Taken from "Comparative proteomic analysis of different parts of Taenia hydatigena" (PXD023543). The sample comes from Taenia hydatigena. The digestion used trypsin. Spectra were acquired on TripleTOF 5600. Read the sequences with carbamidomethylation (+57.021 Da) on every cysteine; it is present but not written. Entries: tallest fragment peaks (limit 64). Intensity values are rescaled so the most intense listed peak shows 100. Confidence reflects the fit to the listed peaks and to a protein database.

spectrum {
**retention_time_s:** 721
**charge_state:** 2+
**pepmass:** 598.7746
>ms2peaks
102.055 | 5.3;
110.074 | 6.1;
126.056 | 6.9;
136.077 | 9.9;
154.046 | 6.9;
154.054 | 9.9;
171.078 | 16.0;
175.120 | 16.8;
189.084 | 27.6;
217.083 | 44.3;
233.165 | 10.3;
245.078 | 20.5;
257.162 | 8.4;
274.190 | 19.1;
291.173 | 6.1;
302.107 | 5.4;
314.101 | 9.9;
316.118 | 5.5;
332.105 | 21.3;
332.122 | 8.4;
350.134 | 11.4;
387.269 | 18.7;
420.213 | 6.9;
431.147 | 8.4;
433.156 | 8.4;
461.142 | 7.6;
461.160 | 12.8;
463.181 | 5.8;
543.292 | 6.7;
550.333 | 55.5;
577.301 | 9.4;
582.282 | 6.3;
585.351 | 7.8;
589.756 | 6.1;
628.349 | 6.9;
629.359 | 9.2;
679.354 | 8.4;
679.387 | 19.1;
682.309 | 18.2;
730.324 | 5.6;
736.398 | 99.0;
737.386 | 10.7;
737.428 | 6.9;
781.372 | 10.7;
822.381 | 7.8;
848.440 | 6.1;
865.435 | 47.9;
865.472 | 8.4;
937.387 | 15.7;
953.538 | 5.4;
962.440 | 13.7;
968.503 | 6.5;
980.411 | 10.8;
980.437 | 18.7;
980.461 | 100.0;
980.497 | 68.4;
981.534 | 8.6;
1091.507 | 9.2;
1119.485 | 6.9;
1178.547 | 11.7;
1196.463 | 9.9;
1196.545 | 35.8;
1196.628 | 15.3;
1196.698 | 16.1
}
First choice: SEDEGEYIVR
How sure: 0.99
Modifications: none; Precursor error: -0.9 ppm; Matched intensity: 59%; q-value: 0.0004; Neutral mass: 1195.535 Da; Residues the ladder does not order: S1-E2
Peak annotations: 102.055: immonium E, 136.077: immonium Y, 175.120: y1, 189.084: a2, 217.083: b2, 245.078: internal ED, 257.162: y2-NH3, 274.190: y2, 314.101: b3-H2O, 332.105: b3, 332.122: internal GEY-H2O, 350.134: internal GEY, 387.269: y3, 433.156: a4, 461.160: b4, 550.333: y4, 679.387: y5, 736.398: y6, 865.435: y7, 962.440: y8-H2O, 980.461: y8, 1091.507: y9-H2O, 1196.545: parent